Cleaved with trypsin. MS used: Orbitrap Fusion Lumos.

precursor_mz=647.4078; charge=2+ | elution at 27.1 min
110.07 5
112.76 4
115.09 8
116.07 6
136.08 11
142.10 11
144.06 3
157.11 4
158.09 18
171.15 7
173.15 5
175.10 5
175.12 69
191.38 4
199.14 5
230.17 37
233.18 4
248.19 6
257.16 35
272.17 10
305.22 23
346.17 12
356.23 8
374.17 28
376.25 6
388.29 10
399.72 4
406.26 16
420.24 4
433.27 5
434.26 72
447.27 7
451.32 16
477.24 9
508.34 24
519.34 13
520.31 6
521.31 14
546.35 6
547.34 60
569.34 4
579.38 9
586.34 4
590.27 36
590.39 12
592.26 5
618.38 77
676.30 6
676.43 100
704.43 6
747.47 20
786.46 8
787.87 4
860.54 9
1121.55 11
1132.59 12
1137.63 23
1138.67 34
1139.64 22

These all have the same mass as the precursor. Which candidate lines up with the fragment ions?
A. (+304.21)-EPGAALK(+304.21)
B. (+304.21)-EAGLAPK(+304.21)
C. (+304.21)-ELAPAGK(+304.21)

Answer: C
Matched b and y ions per candidate: 3 for A, 3 for B and 10 for C.

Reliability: 0.99
Fragment annotation:
451.32: y1+ +K(+304.21)
508.34: y2+ +G
579.38: y3+ +A
676.43: y4+ +P
747.47: y5+ +A
860.54: y6+ +L
434.26: b1+ +(+304.21)-E
547.34: b2+ +L
618.38: b3+ +A
786.46: b5+ +PA
406.26: a1+
519.34: a2+
590.39: a3+
305.22: cleaved tag